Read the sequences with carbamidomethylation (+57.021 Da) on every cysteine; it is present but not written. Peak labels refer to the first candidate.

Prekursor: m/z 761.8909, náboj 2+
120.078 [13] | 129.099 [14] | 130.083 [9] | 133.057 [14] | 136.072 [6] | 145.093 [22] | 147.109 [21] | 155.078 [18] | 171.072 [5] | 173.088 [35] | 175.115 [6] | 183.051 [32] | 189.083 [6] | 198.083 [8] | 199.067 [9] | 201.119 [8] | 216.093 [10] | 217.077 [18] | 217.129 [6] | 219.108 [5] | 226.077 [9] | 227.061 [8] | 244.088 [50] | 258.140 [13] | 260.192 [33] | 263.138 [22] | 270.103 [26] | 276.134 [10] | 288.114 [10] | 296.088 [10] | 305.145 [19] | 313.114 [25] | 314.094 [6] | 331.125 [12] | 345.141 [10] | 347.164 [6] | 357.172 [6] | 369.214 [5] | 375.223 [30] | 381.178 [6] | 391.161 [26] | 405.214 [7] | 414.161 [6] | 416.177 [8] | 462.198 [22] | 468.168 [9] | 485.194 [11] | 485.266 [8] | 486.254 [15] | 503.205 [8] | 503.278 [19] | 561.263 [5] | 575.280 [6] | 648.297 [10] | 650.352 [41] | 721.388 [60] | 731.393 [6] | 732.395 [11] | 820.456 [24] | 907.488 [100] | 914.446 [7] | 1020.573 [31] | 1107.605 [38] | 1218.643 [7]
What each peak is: 907.488: y8 | 721.388: y6 | 650.352: y5 | 1107.605: y10 | 1020.573: y9 | 375.223: y3 | 391.161: int FQD | 313.114: int DQS-H2O | 820.456: y7 | 462.198: int AFQD | 503.278: y4 | 486.254: y4-NH3 | 331.125: int DQS | 485.194: b5-H2O | 288.114: b3 | 345.141: int TDQ | 276.134: int FQ | 503.205: b5 | 416.177: b4 | 485.266: y4-H2O | 1218.643: y11-NH3 | 405.214: int SVAF
Candidate: ATDQSISVAFQDLK
Probability correct: 99%
Chemical formula: C66H107N17O24
Error: -0.2 ppm
Intensity explained: 49%
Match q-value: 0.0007
Observed mass: 1521.767 Da
Stretches of unproven order: A1-D3, D12-K14

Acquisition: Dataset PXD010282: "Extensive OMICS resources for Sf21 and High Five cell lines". Organisms in this study: Spodoptera frugiperda and Trichoplusia ni. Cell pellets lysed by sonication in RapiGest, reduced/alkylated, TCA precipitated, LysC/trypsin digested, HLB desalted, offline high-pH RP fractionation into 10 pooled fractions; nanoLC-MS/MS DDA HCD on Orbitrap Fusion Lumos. Sample details: strain: Sf21; material: cells; extract: tryptic peptides, high pH reversed-phase prefractionated; method: MaxQuant Andromeda peak list, HCD FTMS. The digestion used trypsin. Charge deconvolution was applied to those fragments whose charge was readable.